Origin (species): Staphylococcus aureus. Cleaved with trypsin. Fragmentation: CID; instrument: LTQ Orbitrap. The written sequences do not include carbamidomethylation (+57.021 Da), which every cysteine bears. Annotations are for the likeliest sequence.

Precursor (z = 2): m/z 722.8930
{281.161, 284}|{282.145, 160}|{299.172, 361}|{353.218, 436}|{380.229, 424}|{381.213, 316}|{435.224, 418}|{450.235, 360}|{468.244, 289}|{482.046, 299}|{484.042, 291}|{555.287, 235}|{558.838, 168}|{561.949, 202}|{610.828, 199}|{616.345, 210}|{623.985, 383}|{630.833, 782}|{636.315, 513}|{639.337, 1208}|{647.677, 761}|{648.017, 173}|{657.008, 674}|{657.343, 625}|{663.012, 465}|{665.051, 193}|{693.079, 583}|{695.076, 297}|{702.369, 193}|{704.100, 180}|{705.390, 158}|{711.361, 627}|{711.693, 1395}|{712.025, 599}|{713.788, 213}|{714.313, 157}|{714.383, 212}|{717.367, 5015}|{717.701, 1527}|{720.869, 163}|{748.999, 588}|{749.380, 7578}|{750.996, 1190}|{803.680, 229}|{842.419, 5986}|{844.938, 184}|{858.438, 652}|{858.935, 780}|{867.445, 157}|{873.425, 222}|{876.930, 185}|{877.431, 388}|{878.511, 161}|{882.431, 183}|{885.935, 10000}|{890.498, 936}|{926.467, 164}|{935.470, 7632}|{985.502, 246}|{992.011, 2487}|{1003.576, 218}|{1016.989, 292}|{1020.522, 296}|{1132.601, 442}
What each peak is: 555.287 -> b6 | 630.833 -> y11++ | 714.383 -> prec-NH3++ | 878.511 -> b9 | 890.498 -> y7 | 1132.601 -> y10
First choice: AIQGNAPLLEQYK, probability 90%
PTMs: none; Monoisotopic mass: 1443.7722 Da; Precursor error: -0.5 ppm; Matched intensity: 4%; Backbone bonds with an ion: 4 of 12; Residues whose order the peaks leave open: A1-I2, G4-A6, P7-L9, E10-K13